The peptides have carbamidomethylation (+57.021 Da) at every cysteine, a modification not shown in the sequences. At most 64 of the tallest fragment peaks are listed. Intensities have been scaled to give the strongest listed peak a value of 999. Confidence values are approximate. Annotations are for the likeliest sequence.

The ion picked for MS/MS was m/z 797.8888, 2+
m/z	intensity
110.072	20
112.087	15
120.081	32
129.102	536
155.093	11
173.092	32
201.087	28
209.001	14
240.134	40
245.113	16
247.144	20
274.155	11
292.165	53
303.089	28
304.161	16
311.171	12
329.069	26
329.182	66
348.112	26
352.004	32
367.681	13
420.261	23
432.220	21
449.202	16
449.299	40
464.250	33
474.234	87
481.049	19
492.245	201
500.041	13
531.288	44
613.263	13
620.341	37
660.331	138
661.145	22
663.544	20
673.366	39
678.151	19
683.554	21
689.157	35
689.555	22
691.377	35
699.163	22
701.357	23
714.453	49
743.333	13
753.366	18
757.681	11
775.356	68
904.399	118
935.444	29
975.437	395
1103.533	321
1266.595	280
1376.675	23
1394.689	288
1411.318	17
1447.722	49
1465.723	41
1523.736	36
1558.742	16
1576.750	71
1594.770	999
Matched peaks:
* 112.087 = immonium R-17
* 173.092 = a2
* 201.087 = b2
* 292.165 = KY internal
* 304.161 = y2
* 311.171 = b3-18
* 329.182 = b3
* 420.261 = KYK internal
* 432.220 = y3
* 464.250 = a4
* 474.234 = b4-18
* 492.245 = b4
* 531.288 = y4
* 620.341 = b5
* 660.331 = y5
* 673.366 = b6-18
* 691.377 = b6
* 753.366 = y12-18^2
* 775.356 = y6
* 904.399 = y7
* 935.444 = b8
* 975.437 = y8
* 1103.533 = y9
* 1266.595 = y10
* 1376.675 = y11-18
* 1394.689 = y11
* 1447.722 = b12
* 1523.736 = y12
* 1594.770 = precursor
Top hit: AEKYKAEDEVQRE
Confidence in the match: 99%
PTMs: none
Formula: C67H107N19O26
Calculated monoisotopic mass: 1593.7635 Da
Precursor error: -0.3 ppm
Intensity explained: 73%
Bond coverage: 12 of 12
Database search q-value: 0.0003

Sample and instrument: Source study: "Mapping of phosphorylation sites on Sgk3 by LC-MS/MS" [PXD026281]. Taxonomy: Homo sapiens. Sample details: strain: HEK 293T cells (expression host); material: purified recombinant Sgk3 protein; extract: GluC digest. The digestion used Glu-C. What were the spectra measured on? Q Exactive. Multiply charged fragments may be listed at their singly charged m/z, since the data were charge-deconvoluted.